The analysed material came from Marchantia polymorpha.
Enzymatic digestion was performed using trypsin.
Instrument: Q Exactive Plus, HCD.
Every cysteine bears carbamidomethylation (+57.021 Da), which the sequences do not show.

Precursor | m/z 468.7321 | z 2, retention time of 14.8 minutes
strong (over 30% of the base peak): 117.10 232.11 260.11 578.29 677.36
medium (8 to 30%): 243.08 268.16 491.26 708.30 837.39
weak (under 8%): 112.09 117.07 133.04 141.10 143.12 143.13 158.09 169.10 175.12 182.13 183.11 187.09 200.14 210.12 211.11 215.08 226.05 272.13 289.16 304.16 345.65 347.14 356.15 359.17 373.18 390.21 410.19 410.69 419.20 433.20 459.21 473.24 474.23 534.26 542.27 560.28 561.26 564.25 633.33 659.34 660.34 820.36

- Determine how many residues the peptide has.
  A total of 8 residues.

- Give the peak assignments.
  175.12 y1 +R; 289.16 y2 +N; 390.21 y3 +T; 491.26 y4 +T; 578.29 y5 +S; 677.36 y6 +V; 837.39 y7 +C; 419.20 y7^2; 260.11 b2 +VC; 359.17 b3 +V; 158.09 y1-NH3; 272.13 y2-NH3; 373.18 y3-NH3; 473.24 y4-H2O; 474.23 y4-NH3; 560.28 y5-H2O; 561.26 y5-NH3; 659.34 y6-H2O; 820.36 y7-NH3; 410.19 y7-H2O^2; 410.69 y7-NH3^2; 232.11 a2; 347.14 int CVS; 112.09 R-NH3 immonium; 133.04 C(cam) immonium

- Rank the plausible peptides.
  VCVSTTNR (99%)

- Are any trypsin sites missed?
  Count: 0.

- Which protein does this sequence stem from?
  Aconitase/3-isopropylmalate dehydratase large subunit alpha/beta/alpha domain-containing protein (AXG93_1783s1150, A0A176VF13), residues 468 to 475.

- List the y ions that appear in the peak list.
  y1, y2, y3, y4, y5, y6 and y7.

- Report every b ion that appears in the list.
  b2 and b3.